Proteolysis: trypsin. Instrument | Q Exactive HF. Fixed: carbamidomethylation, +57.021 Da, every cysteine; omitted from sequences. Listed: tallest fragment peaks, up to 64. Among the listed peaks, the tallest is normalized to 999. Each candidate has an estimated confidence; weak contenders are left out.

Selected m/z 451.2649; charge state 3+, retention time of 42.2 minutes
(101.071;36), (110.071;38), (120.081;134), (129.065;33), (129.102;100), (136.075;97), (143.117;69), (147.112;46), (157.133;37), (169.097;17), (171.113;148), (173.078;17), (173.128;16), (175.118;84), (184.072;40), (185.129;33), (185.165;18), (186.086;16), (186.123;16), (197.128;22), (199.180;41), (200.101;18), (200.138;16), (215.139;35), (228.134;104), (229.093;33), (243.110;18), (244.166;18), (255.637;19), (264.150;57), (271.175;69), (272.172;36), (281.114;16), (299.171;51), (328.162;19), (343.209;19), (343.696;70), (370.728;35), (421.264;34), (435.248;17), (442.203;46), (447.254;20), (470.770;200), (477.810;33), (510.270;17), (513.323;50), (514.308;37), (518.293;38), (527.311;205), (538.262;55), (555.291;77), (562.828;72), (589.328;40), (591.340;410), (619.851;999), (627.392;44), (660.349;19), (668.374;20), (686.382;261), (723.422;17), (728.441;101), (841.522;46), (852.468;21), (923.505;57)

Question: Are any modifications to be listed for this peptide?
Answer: No, there is none to report.

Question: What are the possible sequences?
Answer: LGGAIAEQLRAPR (0.99)

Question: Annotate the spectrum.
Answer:
- Imm-Q, 101.07
- a2, 143.12
- internal-AI-CO, 157.13
- internal-AP, 169.10
- b2, 171.11
- y1, 175.12
- internal-AI, 185.13
- internal-GGA, 186.09
- a3, 200.14
- b3, 228.13
- a4, 271.18
- y2, 272.17
- b4, 299.17
- y3, 343.21
- y6^2, 370.73
- y7^2, 435.25
- y8^2, 470.77
- y9^2, 527.31
- y10^2, 562.83
- y11^2, 591.34
- y12^2, 619.85
- y6-NH3, 723.42
- y7-NH3, 852.47
- y8-NH3, 923.51
Apparently also in the isolation window: GAAQNIIPAATGAAK (3+), giving b2 129.07, y1 147.11, b3 200.10, b4 328.16, b5 442.20, y5 447.25, y6 518.29, b6 555.29, y7 589.33, b7 668.37, y8 686.38